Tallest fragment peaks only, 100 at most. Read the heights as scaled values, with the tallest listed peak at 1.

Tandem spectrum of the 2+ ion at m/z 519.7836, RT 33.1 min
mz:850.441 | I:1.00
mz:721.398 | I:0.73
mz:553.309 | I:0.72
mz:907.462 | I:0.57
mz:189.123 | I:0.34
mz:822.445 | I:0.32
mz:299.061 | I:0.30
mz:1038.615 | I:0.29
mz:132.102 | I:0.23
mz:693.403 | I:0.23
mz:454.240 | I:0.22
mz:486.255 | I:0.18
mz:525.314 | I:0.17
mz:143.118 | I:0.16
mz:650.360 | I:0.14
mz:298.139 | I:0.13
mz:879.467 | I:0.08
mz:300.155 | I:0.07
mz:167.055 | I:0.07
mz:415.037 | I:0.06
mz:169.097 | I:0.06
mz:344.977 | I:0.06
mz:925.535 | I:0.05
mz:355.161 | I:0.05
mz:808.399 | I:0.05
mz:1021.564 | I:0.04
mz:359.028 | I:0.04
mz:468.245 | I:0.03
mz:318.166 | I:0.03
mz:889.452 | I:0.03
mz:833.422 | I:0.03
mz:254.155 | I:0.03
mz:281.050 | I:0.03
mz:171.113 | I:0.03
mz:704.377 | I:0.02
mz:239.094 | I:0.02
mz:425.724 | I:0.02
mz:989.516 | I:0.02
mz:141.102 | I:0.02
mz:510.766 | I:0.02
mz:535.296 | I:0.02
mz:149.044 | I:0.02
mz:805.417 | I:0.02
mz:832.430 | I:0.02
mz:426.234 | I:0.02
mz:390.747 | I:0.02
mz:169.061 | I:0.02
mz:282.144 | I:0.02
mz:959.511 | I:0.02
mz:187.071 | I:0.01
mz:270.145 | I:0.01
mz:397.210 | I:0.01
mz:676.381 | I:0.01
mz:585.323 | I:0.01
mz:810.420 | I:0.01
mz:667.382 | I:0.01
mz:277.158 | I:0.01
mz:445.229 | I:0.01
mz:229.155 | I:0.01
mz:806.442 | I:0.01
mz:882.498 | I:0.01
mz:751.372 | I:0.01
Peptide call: RPAEVPAEGL (0.99)
Mods: none
Elemental formula: C45H75N13O15
Matched intensity: 79%
Species: Homo sapiens
What each peak is: 132.102 is y1 | 141.102 is internal PA-CO | 169.061 is internal EG-H2O | 169.097 is internal PA | 171.113 is y2-H2O | 187.071 is internal EG | 189.123 is y2 | 277.158 is b5²⁺ | 298.139 is internal PAE | 300.155 is y3-H2O | 318.166 is y3 | 355.161 is internal PAEG | 397.210 is internal PAEV | 425.724 is b8²⁺ | 445.229 is b9-H2O²⁺ | 454.240 is b4 | 468.245 is y5-H2O | 486.255 is y5 | 525.314 is a5 | 535.296 is b5-H2O | 553.309 is b5 | 585.323 is y6 | 650.360 is b6 | 693.403 is a7 | 704.377 is b7-NH3 | 721.398 is b7 | 822.445 is a8 | 832.430 is b8-H2O | 850.441 is b8 | 879.467 is a9 | 889.452 is b9-H2O | 907.462 is b9

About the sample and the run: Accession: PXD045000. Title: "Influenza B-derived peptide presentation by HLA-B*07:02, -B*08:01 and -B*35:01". The sample under study is from Homo sapiens. Sample details: strain: C1R.B*07:02; material: B-lymphoblastoid cells; genotype: transfected with HLA-B*07:02; treatment: uninfected; extract: HLA class I peptides immunopurified with W6/32 antibody; fraction: pool 3. Protease treatment was omitted before the peptides were measured. The measurements were made on Q Exactive.